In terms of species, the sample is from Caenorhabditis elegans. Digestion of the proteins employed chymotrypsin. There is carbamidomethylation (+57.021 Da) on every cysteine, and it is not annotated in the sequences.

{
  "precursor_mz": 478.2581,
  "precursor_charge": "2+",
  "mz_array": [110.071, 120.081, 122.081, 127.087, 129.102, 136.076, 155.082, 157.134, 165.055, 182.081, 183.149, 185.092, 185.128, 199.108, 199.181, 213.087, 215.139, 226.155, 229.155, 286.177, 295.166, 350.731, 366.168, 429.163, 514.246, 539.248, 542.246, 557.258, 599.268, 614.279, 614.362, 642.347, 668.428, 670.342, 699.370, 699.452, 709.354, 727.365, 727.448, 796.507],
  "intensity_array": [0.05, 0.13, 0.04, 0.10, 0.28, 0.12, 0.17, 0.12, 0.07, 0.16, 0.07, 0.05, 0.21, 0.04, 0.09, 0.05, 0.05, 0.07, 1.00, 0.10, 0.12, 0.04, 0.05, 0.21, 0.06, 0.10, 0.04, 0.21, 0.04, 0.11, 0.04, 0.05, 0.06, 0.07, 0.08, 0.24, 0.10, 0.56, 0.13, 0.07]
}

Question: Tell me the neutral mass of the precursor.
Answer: In daltons, 954.502, from (m/z − 1.00728) × 2.

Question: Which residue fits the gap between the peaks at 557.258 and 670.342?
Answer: The residue mass of leucine or isoleucine (L/I) is 113.084, which matches the gap of 113.084.

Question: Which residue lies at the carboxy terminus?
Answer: Leucine or isoleucine, written L/I.

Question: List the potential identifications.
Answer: KPDTDIGPL
Chance of being right: 99%

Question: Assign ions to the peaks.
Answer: internal GP-CO (127.087), internal GP (155.082), internal PD-CO (185.092), internal PD (213.087), b(2) (226.155), y(2) (229.155), y(3) (286.177), internal PDTD (429.163), b(5)-H2O (539.248), internal PDTDI (542.246), b(5) (557.258), internal PDTDIG (599.268), a(6) (642.347), b(6) (670.342), a(7) (699.370), b(7)-H2O (709.354), b(7) (727.365)

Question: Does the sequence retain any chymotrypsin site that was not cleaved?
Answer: None.